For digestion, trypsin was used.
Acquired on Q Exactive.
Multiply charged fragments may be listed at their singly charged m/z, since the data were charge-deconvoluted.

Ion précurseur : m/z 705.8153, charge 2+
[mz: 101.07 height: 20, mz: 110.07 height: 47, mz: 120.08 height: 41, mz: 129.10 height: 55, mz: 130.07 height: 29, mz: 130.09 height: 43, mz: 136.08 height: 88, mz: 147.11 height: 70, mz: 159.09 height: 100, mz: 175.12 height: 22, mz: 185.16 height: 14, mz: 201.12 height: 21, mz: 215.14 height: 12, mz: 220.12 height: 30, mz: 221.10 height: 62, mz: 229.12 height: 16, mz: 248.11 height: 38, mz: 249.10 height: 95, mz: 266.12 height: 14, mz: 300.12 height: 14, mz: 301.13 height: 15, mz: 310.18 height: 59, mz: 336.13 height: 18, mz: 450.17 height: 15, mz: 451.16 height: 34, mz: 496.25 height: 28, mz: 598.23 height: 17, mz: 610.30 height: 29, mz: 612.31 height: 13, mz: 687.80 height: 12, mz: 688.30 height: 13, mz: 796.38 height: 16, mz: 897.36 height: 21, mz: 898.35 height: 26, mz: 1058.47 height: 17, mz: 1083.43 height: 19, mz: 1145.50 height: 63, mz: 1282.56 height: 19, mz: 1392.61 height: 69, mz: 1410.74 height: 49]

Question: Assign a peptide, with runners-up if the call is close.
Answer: QHSDFWNWYK (0.99)

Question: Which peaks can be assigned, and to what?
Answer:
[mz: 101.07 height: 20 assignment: a1, mz: 110.07 height: 47 assignment: imm H, mz: 120.08 height: 41 assignment: imm F, mz: 129.10 height: 55 assignment: y1-H2O, mz: 130.07 height: 29 assignment: unknown, mz: 130.09 height: 43 assignment: y1-NH3, mz: 136.08 height: 88 assignment: imm Y, mz: 147.11 height: 70 assignment: y1, mz: 159.09 height: 100 assignment: imm W, mz: 175.12 height: 22 assignment: unknown, mz: 185.16 height: 14 assignment: unknown, mz: 201.12 height: 21 assignment: unknown, mz: 215.14 height: 12 assignment: unknown, mz: 220.12 height: 30 assignment: unknown, mz: 221.10 height: 62 assignment: unknown, mz: 229.12 height: 16 assignment: unknown, mz: 248.11 height: 38 assignment: b2-H2O, mz: 249.10 height: 95 assignment: b2-NH3, mz: 266.12 height: 14 assignment: b2, mz: 300.12 height: 14 assignment: unknown, mz: 301.13 height: 15 assignment: internal-WN, mz: 310.18 height: 59 assignment: y2, mz: 336.13 height: 18 assignment: b3-NH3, mz: 450.17 height: 15 assignment: b4-H2O, mz: 451.16 height: 34 assignment: b4-NH3, mz: 496.25 height: 28 assignment: y3, mz: 598.23 height: 17 assignment: b5-NH3, mz: 610.30 height: 29 assignment: y4, mz: 612.31 height: 13 assignment: unknown, mz: 687.80 height: 12 assignment: unknown, mz: 688.30 height: 13 assignment: unknown, mz: 796.38 height: 16 assignment: y5, mz: 897.36 height: 21 assignment: b7-H2O, mz: 898.35 height: 26 assignment: b7-NH3, mz: 1058.47 height: 17 assignment: y7, mz: 1083.43 height: 19 assignment: unknown, mz: 1145.50 height: 63 assignment: y8, mz: 1282.56 height: 19 assignment: y9, mz: 1392.61 height: 69 assignment: unknown, mz: 1410.74 height: 49 assignment: unknown]

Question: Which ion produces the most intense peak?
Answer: Ion: imm W. m/z: 159.09. Corresponds to the immonium ion of tryptophan.

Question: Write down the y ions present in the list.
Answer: y1, y2, y3, y4, y5, y7, y8 and y9.

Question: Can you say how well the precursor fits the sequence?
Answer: The m/z should be 705.8149 in theory, so the error is +0.5 ppm.

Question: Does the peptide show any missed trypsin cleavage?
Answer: No missed sites.